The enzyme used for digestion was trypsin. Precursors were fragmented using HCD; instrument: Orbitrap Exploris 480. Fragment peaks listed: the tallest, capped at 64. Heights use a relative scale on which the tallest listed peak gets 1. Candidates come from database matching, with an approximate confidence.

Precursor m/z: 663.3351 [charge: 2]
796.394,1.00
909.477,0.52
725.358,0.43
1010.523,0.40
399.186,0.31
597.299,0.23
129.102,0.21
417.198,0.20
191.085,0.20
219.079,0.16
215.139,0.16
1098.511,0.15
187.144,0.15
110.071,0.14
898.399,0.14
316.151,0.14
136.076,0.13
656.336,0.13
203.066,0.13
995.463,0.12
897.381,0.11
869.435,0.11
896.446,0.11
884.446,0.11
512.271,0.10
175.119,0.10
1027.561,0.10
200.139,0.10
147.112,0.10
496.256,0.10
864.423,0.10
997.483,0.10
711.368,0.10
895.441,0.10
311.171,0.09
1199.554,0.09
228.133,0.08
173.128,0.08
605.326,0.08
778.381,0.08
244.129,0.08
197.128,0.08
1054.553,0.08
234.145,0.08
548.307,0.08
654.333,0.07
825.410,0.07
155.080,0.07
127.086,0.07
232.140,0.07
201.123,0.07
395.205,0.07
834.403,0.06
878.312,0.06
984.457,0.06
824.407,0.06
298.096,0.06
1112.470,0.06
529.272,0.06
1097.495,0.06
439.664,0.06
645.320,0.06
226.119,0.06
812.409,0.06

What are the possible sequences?
SDLTLAQTTYGR
Est. probability: 0.99
Other possibilities: none close

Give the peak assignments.
175.119 -> y1; 232.140 -> y2; 395.205 -> y3; 496.256 -> y4; 597.299 -> y5; 725.358 -> y6; 796.394 -> y7; 909.477 -> y8; 1010.523 -> y9; 203.066 -> b2; 316.151 -> b3; 417.198 -> b4; 778.381 -> y7-18; 399.186 -> b4-18; 512.271 -> b5-18; 711.368 -> b7-18; 812.409 -> b8-18; 654.333 -> precursor-18^2; 187.144 -> internal-LT-28; 197.128 -> internal-LT-18; 215.139 -> internal-LT; 136.076 -> imm Y
Further peaks fit a co-eluting peptide: M[+15.9949]ATIDKLTNDGTYSNLSK/3 at m/z 663.32, with 147.112 -> y1; 219.079 -> b2; 234.145 -> y2; 548.307 -> y5; 869.435 -> y8; 984.457 -> y9; 1098.511 -> y10; 1199.554 -> y11